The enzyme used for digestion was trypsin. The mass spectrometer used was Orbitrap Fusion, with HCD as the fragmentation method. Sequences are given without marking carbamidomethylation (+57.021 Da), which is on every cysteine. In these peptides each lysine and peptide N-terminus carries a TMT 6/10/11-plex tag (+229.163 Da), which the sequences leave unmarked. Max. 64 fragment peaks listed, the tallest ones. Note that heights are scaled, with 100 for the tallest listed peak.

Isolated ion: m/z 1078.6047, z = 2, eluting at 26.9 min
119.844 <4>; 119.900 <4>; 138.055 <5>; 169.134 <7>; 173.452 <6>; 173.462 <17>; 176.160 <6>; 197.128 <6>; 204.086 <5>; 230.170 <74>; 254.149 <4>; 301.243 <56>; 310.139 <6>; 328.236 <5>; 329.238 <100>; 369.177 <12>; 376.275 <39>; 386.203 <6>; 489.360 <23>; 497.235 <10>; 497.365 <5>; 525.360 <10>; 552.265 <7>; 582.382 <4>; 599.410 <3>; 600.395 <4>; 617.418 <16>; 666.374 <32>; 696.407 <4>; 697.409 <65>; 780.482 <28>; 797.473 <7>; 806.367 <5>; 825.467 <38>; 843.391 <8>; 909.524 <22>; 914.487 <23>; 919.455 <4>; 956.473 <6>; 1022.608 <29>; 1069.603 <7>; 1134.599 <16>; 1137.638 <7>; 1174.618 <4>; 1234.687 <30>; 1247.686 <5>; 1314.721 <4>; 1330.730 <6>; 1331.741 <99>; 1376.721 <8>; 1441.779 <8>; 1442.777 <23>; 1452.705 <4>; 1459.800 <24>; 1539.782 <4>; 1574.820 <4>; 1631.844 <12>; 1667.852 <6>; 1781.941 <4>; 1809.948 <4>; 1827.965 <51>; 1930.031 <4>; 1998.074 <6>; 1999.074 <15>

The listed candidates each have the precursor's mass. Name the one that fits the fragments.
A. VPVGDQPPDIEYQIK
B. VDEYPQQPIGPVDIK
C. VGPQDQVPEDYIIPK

Best fit: A
b and y ions matched in the spectrum: 25 for A, 6 for B and 4 for C.

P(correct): 99%
Fragment annotation: [(169.134, "int PV-28"), (197.128, "int PV"), (230.170, "intact tag"), (254.149, "int PVG"), (301.243, "a1"), (310.139, "int PPD"), (329.238, "b1"), (369.177, "int PVGD"), (376.275, "y1"), (489.360, "y2"), (497.235, "int PVGDQ"), (497.365, "a3"), (525.360, "b3"), (552.265, "int PPDIE"), (582.382, "b4"), (599.410, "y3-18"), (600.395, "y3-17"), (617.418, "y3"), (666.374, "y9(2+)"), (697.409, "b5"), (780.482, "y4"), (797.473, "a6"), (825.467, "b6"), (909.524, "y5"), (914.487, "y14(2+)"), (1022.608, "y6"), (1069.603, "precursor-18(2+)"), (1134.599, "b9"), (1137.638, "y7"), (1234.687, "y8"), (1247.686, "b10"), (1314.721, "y9-17"), (1331.741, "y9"), (1376.721, "b11"), (1441.779, "y10-18"), (1442.777, "y10-17"), (1459.800, "y10"), (1539.782, "b12"), (1574.820, "y11"), (1631.844, "y12"), (1667.852, "b13"), (1809.948, "y14-18"), (1827.965, "y14")]